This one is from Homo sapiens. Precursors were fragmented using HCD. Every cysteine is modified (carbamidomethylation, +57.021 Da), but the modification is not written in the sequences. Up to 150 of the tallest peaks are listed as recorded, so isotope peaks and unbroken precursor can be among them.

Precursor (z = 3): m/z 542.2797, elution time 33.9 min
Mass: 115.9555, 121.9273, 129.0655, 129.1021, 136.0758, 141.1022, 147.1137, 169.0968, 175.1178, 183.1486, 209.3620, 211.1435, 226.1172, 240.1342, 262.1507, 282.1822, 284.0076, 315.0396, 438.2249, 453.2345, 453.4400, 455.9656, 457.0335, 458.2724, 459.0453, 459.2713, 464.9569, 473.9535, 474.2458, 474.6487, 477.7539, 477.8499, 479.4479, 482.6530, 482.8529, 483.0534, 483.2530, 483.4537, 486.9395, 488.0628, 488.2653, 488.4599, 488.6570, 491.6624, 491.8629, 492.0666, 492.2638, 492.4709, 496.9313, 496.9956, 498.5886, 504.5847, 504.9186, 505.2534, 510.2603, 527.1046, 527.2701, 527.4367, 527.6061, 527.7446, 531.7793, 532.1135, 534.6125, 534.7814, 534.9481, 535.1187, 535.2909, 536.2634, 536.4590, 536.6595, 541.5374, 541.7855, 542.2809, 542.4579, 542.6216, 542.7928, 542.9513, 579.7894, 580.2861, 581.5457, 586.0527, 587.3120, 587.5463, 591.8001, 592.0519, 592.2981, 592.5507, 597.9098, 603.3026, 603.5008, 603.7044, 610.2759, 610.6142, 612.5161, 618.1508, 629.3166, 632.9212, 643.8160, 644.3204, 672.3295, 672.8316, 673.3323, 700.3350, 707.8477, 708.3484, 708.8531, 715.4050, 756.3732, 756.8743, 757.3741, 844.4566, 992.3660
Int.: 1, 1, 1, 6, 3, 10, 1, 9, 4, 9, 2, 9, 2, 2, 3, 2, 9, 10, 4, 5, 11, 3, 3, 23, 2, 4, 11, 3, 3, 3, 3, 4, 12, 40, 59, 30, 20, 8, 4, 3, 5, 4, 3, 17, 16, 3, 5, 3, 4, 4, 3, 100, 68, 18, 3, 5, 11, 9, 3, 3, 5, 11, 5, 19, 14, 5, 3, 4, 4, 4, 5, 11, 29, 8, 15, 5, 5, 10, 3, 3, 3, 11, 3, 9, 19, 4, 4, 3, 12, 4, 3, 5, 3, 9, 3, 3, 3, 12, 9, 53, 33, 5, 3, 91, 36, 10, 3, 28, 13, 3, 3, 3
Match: LPAGGAGEQEKEPVSR 0.99
Molecular formula: C68H113N21O25 | Precursor mass error: -2.7 ppm | Matched intensity: 50% | Species: Homo sapiens | Neutral mass: 1623.817 Da | Stretches of unproven order: G5-A6, G7-Q9, P13-V14
Marked peaks:
y1: 175.1178
a2: 183.1486
b2: 211.1435
int. PAG: 226.1172
y2: 262.1507
b3: 282.1822
y4: 458.2724
y4 isotope: 459.2713
y8-H2O²⁺: 477.7539
y15³⁺: 504.5847
y15³⁺ isotope: 504.9186
y15³⁺ 2nd isotope: 505.2534
parent³⁺: 542.2809
y10²⁺: 579.7894
y10²⁺ isotope: 580.2861
y5: 587.3120
y12²⁺: 643.8160
y12²⁺ isotope: 644.3204
y13²⁺: 672.3295
y13²⁺ isotope: 672.8316
y13²⁺ 2nd isotope: 673.3323
y14²⁺: 707.8477
y14²⁺ isotope: 708.3484
y14²⁺ 2nd isotope: 708.8531
y6: 715.4050
y15²⁺: 756.3732
y15²⁺ isotope: 756.8743
y15²⁺ 2nd isotope: 757.3741
y7: 844.4566